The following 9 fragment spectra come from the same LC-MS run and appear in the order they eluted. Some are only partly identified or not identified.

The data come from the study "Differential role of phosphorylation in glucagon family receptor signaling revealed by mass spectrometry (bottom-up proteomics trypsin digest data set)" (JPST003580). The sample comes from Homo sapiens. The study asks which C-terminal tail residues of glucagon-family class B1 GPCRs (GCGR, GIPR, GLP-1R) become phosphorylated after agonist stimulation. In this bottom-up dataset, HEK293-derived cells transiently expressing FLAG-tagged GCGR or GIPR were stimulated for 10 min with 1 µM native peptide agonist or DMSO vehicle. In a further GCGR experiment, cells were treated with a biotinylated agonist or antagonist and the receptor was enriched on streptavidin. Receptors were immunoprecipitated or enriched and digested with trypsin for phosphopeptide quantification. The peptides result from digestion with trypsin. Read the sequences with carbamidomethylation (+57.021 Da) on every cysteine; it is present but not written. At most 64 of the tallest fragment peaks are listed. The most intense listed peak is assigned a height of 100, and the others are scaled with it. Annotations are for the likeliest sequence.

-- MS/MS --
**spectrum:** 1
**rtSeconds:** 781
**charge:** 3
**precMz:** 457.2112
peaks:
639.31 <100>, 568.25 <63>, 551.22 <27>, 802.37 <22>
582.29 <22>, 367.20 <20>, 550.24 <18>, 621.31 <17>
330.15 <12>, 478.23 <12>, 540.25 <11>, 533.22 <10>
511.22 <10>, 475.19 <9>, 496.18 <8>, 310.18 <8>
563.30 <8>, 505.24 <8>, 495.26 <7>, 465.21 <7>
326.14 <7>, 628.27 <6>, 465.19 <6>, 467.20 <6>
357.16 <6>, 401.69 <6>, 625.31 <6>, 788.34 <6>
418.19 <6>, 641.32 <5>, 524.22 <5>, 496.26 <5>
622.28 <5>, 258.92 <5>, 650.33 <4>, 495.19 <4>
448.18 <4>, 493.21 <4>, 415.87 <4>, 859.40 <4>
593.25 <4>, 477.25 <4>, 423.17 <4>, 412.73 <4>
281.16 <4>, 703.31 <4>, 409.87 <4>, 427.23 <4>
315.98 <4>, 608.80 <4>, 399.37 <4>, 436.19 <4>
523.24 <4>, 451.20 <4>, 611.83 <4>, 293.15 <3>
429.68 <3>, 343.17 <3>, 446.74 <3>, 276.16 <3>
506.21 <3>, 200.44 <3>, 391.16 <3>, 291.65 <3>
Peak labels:
| m/z | ion |
|---|---|
| 310.18 | y(2) |
| 367.20 | y(3) |
| 495.26 | y(4) |
| 582.29 | y(5) |
| 291.65 | y(5)++ |
| 639.31 | y(6) |
| 802.37 | y(7) |
| 401.69 | y(7)++ |
| 859.40 | y(8) |
| 326.14 | b(3) |
| 511.22 | b(5) |
| 568.25 | b(6) |
| 788.34 | b(8) |
| 293.15 | y(2)-NH3 |
| 478.23 | y(4)-NH3 |
| 621.31 | y(6)-H2O |
| 622.28 | y(6)-NH3 |
| 436.19 | b(4)-H2O |
| 493.21 | b(5)-H2O |
| 550.24 | b(6)-H2O |
| 551.22 | b(6)-NH3 |
| 357.16 | b(7)-H2O++ |
| 429.68 | b(9)-NH3++ |
| 540.25 | a(6) |
| 451.20 | prec-H2O+++ |
Candidates:
1. THSQGGYGSQGYK (confidence 99%)
Bonds covered: 8 of 12
Order not fixed by the main ion series: T1-S3, Q4-G5, Y12-K13

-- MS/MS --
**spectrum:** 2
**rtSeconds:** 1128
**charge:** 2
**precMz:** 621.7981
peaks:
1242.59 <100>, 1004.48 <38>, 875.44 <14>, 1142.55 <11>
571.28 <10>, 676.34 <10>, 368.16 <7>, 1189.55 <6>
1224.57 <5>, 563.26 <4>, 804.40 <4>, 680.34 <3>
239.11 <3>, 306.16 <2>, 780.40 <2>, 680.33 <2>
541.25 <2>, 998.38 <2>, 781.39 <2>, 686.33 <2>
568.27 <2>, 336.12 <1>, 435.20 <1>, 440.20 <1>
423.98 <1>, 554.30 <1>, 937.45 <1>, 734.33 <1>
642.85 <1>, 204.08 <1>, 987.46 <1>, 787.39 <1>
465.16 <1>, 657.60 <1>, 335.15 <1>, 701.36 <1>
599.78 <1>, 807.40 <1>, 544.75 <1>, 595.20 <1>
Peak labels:
| m/z | ion |
|---|---|
| 306.16 | y(2) |
| 435.20 | y(3) |
| 563.26 | y(4) |
| 676.34 | y(5) |
| 804.40 | y(6) |
| 875.44 | y(7) |
| 1004.48 | y(8) |
| 571.28 | y(9)++ |
| 239.11 | b(2) |
| 368.16 | b(3) |
| 680.33 | b(6) |
| 937.45 | b(8) |
| 787.39 | y(6)-NH3 |
| 987.46 | y(8)-NH3 |
| 1242.59 | prec |
Candidates:
1. THEAQIQEMR (confidence 99%)
Bonds covered: 8 of 9
Order not fixed by the main ion series: M9-R10

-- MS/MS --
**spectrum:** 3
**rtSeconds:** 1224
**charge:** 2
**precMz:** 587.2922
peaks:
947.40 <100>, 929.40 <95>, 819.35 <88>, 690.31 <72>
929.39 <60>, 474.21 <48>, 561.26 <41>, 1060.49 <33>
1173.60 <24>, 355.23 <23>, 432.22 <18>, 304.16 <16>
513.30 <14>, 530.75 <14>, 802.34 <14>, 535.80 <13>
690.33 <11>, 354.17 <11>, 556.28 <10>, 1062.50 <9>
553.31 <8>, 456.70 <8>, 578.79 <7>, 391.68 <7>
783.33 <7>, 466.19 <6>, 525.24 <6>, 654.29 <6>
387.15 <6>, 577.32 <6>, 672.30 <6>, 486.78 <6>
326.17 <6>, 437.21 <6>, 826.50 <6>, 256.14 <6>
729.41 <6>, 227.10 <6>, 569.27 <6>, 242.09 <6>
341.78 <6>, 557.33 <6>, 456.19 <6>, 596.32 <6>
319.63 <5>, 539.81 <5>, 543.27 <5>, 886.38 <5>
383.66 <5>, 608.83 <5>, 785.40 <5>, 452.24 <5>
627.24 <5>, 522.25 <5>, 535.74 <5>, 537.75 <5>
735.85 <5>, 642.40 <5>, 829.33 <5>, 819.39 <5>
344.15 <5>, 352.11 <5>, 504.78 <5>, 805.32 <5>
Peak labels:
| m/z | ion |
|---|---|
| 304.16 | y(2) |
| 432.22 | y(3) |
| 561.26 | y(4) |
| 690.31 | y(5) |
| 819.35 | y(6) |
| 947.40 | y(7) |
| 474.21 | y(7)++ |
| 1060.49 | y(8) |
| 530.75 | y(8)++ |
| 355.23 | b(3) |
| 672.30 | y(5)-H2O |
| 929.40 | y(7)-H2O |
| 578.79 | prec-NH3++ |
| 387.15 | internal QEE |
Candidates:
1. LLQEEEQER (confidence 99%)
Bonds covered: 7 of 8
Order not fixed by the main ion series: E8-R9

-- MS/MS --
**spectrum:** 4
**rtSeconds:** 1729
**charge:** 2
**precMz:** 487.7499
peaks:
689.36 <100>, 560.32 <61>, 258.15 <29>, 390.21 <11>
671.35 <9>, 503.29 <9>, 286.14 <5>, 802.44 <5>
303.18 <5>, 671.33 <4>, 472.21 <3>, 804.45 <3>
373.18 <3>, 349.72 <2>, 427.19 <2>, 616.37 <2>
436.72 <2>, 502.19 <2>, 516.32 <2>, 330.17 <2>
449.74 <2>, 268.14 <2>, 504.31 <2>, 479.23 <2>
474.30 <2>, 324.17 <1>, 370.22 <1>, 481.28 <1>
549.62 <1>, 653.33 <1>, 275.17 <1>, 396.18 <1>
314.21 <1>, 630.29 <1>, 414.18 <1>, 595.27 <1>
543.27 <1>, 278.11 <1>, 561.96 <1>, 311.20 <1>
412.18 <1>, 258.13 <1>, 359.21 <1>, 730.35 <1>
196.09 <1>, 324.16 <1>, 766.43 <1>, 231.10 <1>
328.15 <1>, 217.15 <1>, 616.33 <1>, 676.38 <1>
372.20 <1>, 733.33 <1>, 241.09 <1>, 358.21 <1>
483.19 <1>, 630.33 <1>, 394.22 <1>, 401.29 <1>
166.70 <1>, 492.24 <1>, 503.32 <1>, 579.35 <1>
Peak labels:
| m/z | ion |
|---|---|
| 503.29 | y(4) |
| 560.32 | y(5) |
| 689.36 | y(6) |
| 286.14 | b(3) |
| 472.21 | b(5) |
| 358.21 | y(3)-NH3 |
| 671.35 | y(6)-H2O |
| 258.15 | a(3) |
| 479.23 | prec-NH3++ |
Candidates:
1. ADVEGQSLR (confidence 85%)
Bonds covered: 3 of 8
Order not fixed by the main ion series: A1-V3, Q6-R9

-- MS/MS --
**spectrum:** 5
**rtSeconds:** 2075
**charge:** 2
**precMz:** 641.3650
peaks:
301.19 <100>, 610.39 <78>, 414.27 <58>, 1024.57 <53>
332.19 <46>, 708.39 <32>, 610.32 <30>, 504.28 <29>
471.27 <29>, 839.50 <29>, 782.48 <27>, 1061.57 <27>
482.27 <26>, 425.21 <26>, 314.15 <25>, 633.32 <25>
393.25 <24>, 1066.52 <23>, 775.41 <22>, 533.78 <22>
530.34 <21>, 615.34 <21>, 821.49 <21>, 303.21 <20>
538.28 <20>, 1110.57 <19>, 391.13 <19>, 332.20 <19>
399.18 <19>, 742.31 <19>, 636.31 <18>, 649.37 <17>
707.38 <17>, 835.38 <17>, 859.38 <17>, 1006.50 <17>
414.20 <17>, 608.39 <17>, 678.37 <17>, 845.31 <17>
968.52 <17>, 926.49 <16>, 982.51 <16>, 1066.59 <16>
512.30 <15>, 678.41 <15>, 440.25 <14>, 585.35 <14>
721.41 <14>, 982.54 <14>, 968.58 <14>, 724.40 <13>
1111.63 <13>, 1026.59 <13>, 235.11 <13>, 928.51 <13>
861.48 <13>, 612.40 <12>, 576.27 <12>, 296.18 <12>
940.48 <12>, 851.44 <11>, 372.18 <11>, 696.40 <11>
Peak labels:
| m/z | ion |
|---|---|
| 301.19 | y(3) |
| 414.27 | y(4) |
| 610.39 | y(6) |
| 782.48 | y(8) |
| 839.50 | y(9) |
| 1024.57 | y(11) |
| 821.49 | y(9)-H2O |
| 504.28 | y(11)-NH3++ |
| 1061.57 | b(12)-NH3 |
Candidates:
1. GSLGQGTAPVLPGK (confidence 90%)
Bonds covered: 6 of 13
Order not fixed by the main ion series: G1-L3, G4-Q5, T7-A8, P9-V10, P12-K14

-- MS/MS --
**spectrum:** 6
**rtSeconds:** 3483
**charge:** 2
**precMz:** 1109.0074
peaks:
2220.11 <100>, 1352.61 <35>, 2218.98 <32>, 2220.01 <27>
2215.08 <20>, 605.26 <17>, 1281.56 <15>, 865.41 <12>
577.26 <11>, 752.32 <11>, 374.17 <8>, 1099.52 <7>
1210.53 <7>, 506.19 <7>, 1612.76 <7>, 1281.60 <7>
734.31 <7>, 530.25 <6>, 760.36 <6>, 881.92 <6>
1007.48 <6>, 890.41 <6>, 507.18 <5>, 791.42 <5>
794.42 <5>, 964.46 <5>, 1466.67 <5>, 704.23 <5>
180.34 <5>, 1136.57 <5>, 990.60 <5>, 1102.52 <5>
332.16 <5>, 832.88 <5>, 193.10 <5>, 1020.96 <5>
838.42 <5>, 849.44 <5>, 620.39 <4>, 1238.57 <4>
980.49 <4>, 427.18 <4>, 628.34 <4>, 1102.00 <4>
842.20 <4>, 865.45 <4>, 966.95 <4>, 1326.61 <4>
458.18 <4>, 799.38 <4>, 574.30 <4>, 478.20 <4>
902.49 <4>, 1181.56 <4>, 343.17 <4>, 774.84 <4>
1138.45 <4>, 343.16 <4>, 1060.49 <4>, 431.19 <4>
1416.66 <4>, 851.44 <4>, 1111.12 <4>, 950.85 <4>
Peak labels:
| m/z | ion |
|---|---|
| 1210.53 | y(11) |
| 1281.56 | y(12) |
| 1352.61 | y(13) |
| 1612.76 | y(15) |
| 506.19 | b(5) |
| 605.26 | b(6) |
| 752.32 | b(7) |
| 865.41 | b(8) |
| 1007.48 | b(10) |
| 734.31 | b(7)-H2O |
| 478.20 | a(5) |
| 577.26 | a(6) |
| 343.16 | internal DGAV |
Candidates:
1. FDDGAVFLAACSSGDTDEVLK (confidence 90%)
Bonds covered: 6 of 20
Order not fixed by the main ion series: F1-A5, C11-K21

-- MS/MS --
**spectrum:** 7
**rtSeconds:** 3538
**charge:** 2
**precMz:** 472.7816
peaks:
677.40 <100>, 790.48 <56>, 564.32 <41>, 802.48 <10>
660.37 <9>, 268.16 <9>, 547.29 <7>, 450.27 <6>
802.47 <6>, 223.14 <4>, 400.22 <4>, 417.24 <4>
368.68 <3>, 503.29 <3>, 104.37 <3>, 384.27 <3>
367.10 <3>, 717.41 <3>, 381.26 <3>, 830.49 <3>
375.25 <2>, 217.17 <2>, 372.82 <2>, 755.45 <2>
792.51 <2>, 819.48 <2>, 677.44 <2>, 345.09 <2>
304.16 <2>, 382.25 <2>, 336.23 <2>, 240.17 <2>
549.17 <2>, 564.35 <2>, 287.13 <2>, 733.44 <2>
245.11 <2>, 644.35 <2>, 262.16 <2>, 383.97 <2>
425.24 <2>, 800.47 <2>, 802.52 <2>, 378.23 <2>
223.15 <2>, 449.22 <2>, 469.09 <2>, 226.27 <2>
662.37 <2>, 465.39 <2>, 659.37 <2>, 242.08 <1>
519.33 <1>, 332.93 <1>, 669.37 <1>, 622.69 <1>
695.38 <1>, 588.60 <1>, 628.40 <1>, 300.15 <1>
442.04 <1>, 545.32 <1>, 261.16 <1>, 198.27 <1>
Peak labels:
| m/z | ion |
|---|---|
| 304.16 | y(2) |
| 564.32 | y(4) |
| 677.40 | y(5) |
| 268.16 | b(3) |
| 381.26 | b(4) |
| 547.29 | y(4)-NH3 |
| 660.37 | y(5)-NH3 |
| 240.17 | a(3) |
| 503.29 | internal LIFE |
Candidates:
1. GIPLIFER (confidence 40%)
2. GPILIFER (confidence 15%)
Two adjacent residues could be the other way round.

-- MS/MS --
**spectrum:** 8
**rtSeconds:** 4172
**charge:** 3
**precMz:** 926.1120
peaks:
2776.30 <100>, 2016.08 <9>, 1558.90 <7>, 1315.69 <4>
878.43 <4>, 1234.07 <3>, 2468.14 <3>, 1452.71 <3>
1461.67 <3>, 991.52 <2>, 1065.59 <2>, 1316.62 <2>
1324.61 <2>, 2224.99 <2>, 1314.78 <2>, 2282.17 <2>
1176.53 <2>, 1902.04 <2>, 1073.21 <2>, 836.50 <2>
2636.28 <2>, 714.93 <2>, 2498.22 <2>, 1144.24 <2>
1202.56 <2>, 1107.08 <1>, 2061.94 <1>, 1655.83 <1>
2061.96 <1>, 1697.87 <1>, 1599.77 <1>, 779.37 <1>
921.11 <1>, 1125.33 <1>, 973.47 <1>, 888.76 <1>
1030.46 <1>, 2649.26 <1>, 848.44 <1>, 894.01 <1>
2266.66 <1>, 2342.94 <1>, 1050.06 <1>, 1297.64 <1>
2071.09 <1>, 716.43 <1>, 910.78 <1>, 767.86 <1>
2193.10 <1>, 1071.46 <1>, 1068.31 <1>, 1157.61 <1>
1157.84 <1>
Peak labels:
| m/z | ion |
|---|---|
| 973.47 | y(7) |
| 1030.46 | y(8) |
| 1324.61 | y(10) |
| 1461.67 | y(11) |
| 1202.56 | b(10) |
| 1452.71 | b(12) |
| 1599.77 | b(13) |
| 2061.94 | b(17) |
| 2224.99 | b(18) |
| 1234.07 | b(20)++ |
| 779.37 | y(12)-NH3++ |
| 1071.46 | b(9)-H2O |
| 1297.64 | b(11)-H2O |
| 2776.30 | prec |
Candidates:
1. DRTEEEEISLIHFFGEEYLEYK (confidence 90%)
Bonds covered: 9 of 21
Order not fixed by the main ion series: D1-L10, L19-E20, Y21-K22

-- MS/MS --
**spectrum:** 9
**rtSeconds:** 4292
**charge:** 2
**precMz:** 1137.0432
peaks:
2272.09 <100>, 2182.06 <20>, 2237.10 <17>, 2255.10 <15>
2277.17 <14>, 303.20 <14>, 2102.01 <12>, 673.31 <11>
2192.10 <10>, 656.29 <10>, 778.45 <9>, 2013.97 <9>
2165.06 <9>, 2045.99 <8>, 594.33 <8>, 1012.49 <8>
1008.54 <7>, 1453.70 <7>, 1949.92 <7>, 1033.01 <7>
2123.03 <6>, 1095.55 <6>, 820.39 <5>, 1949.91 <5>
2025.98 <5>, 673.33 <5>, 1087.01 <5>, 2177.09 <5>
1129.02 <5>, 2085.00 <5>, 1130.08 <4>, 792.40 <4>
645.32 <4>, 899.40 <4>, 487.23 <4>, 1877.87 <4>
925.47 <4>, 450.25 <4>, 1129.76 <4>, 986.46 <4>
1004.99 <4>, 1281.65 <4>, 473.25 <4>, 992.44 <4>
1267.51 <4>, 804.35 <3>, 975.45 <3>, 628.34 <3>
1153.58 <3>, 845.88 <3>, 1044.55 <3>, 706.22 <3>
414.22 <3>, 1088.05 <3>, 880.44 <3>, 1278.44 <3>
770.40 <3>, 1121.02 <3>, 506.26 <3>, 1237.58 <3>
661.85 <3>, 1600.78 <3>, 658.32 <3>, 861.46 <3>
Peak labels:
| m/z | ion |
|---|---|
| 303.20 | y(3) |
| 594.33 | y(5) |
| 778.45 | y(7) |
| 1008.54 | y(9) |
| 1281.65 | y(11) |
| 1453.70 | y(13) |
| 1600.78 | y(14) |
| 2013.97 | y(17) |
| 487.23 | b(4) |
| 673.31 | b(5) |
| 820.39 | b(6) |
| 992.44 | b(8) |
| 656.29 | b(5)-NH3 |
Candidates:
1. CVLNWFGDWSTEALYQVGK (confidence 99%)
Bonds covered: 9 of 18
Order not fixed by the main ion series: C1-V2, L3-N4, G7-D8, W9-S10, T11-E12, A13-L14, Y15-Q16, V17-K19